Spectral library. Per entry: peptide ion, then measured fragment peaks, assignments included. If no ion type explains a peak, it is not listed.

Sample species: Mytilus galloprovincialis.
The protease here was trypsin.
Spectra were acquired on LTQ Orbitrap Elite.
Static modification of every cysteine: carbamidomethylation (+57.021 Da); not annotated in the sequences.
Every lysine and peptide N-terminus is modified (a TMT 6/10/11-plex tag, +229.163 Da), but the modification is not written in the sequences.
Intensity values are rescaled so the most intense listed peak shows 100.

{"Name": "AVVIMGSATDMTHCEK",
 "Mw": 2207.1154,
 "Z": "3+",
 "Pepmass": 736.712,
 "ions": [[104.0515,14,"immonium M"],[110.0710,53,"immonium H"],[159.0762,3,"int(SA)"],[189.0692,3,"int(MG)"],[211.1188,3,"int(TH-CO)"],[217.0820,3,"int(TD)"],[230.1701,61,"intact tag"],[239.1139,6,"int(TH)"],[258.0907,5,"int(MGS-H2O)"],[273.2120,11,"a1"],[276.1017,3,"int(MGS)"],[298.0969,8,"int(HC)"],[301.2070,31,"b1"],[372.2807,12,"a2"],[376.2756,25,"y1"],[400.2756,58,"b2"],[401.7072,9,"y4++"],[471.3481,10,"a3"],[499.3434,100,"b3"],[505.3185,34,"y2"],[584.4325,7,"a4"],[612.4282,97,"b4"],[665.3491,87,"y3"],[743.4691,26,"b5"],[800.4901,28,"b6"],[802.4080,34,"y4"],[869.5111,7,"b7-H2O"],[887.5217,23,"b7"],[903.4543,13,"y5"],[1034.4902,5,"y6"],[1174.6348,17,"b10"]]}
Conf.: 0.99

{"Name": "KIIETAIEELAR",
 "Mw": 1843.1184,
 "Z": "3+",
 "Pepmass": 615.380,
 "ions": [[102.0547,14,"immonium E"],[158.0925,15,"y1-NH3"],[175.1188,76,"y1"],[229.1292,17,"y2-NH3"],[230.1702,100,"intact tag"],[246.1560,10,"y2"],[294.2167,15,"b1++"],[350.7597,14,"b2++"],[359.2397,27,"y3"],[372.1757,12,"int(IEE)"],[415.2185,10,"int(IETA)"],[488.2825,35,"y4"],[513.3386,11,"b5-H2O++"],[587.4252,13,"b1"],[617.3268,25,"y5"],[730.4068,29,"y6"],[801.4418,16,"y7"],[813.5944,14,"b3"],[902.4935,44,"y8"],[1013.5206,12,"y9-H2O"],[1031.5354,40,"y9"],[1043.6827,37,"b5"],[1114.7170,63,"b6"],[1144.6201,44,"y10"],[1356.8452,29,"b8"]]}
Conf.: 0.99